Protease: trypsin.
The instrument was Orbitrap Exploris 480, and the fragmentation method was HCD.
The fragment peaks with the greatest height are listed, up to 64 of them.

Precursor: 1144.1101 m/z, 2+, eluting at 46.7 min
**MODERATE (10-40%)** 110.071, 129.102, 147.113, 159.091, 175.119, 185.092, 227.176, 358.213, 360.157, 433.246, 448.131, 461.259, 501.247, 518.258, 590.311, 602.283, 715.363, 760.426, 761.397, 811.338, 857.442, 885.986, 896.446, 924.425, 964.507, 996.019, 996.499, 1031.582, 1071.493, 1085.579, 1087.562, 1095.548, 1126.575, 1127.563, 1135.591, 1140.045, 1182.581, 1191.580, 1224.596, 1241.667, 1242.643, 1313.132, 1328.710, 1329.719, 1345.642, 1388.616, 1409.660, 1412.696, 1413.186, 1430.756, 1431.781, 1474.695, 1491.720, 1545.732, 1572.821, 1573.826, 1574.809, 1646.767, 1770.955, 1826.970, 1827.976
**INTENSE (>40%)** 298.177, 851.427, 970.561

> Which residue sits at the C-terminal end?
Lysine (K).

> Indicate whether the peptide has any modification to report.
No, there is none to report.

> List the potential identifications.
LLMLDEPFSGVDPIAVSDIQK (good, 90%)

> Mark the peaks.
129.102 y1-H2O, 147.113 y1, 227.176 b2, 358.213 b3, 360.157 int MLD, 590.311 y5, 715.363 b6, 760.426 y7, 851.427 y16(2+), 970.561 y9, 1085.579 y10, 1087.562 y20(2+), 1135.591 precursor-NH3(2+), 1241.667 y12, 1328.710 y13, 1572.821 y15, 1573.826 y15 iso1

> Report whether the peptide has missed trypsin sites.
No missed cleavages.